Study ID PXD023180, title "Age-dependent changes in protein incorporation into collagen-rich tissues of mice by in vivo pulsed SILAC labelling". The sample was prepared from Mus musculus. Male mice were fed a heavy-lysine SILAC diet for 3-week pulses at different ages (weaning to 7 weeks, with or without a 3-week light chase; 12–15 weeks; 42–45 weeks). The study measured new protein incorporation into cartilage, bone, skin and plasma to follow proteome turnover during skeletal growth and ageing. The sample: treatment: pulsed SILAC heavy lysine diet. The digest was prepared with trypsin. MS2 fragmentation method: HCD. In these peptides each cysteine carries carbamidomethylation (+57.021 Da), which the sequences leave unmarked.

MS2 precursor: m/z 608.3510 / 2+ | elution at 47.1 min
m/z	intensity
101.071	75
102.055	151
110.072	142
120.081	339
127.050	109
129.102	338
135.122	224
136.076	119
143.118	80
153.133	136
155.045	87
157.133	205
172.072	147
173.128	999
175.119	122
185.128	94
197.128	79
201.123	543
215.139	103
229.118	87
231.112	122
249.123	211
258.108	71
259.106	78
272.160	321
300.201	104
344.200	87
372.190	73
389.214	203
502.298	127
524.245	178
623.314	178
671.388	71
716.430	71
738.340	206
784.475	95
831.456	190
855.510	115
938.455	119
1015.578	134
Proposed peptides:
* SIAIDTIINQK - secure
Modifications: none | Calculated mass: 1214.6871 Da | Error: +0.3 ppm | Intensity explained: 44% | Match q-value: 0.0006 | From protein: ATP synthase F(1) complex subunit alpha, mitochondrial (Atp5f1a, Q03265) | Taxon: Mus musculus | Neutral mass: 1214.687 Da | Cleavage: one end was not made by the enzyme | Residues whose order the peaks leave open: S1-I2, T6-I7, N9-K11
Interpreted peaks:
173.13  a2
201.12  b2
129.10  y1-H2O
272.16  b3
389.21  y3
831.46  y7
1015.58  y9
502.30  y4
101.07  immonium Q
372.19  y3-NH3
716.43  y6